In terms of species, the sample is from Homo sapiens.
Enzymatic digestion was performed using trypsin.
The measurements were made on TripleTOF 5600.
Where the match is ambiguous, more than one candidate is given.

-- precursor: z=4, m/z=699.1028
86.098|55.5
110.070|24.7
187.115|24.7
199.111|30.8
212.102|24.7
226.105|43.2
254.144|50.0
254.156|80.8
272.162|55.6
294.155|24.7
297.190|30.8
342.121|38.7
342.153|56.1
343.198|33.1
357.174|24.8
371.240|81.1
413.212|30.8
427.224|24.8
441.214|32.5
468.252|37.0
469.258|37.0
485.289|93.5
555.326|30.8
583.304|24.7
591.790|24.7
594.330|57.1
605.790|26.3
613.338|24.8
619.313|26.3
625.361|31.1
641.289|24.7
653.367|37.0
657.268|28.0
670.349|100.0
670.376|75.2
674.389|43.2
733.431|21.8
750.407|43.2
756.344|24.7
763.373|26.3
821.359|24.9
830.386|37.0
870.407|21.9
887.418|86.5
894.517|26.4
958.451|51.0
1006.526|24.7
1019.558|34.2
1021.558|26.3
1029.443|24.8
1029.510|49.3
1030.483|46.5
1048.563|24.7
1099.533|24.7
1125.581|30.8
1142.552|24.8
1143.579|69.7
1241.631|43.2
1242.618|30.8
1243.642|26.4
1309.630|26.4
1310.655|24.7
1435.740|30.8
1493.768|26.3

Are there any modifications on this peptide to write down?
Yes. Reportable: carbamidomethylation on C21.

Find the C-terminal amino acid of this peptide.
Arginine (R).

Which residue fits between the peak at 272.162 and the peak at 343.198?
Gap of 71.036 observed, consistent with residue mass 71.037 for alanine (A).

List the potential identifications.
1. ATVAPEDVSEVIFGHVLAAGC[Carbamidomethyl]GQNPVR (0.99)

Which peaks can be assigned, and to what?
86.10,L/I immonium
110.07,H immonium
272.16,b(3)
294.16,int GHV
342.15,int FGH
343.20,b(4)
371.24,y(3)
468.25,y(4)-NH3
485.29,y(4)
613.34,y(5)
657.27,int PEDVSE
670.38,y(6)
830.39,y(7)
870.41,b(9)
887.42,y(8)
958.45,y(9)
1029.51,y(10)
1142.55,y(11)
1241.63,y(12)
1435.74,y(14)

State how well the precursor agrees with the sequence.
A theoretical m/z of 699.1052 puts the error at -3.4 ppm.

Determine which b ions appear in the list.
b3, b4 and b9.

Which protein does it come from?
Acetyl-CoA acetyltransferase, cytosolic (ACAT2, Q9BWD1), residues 45 to 71.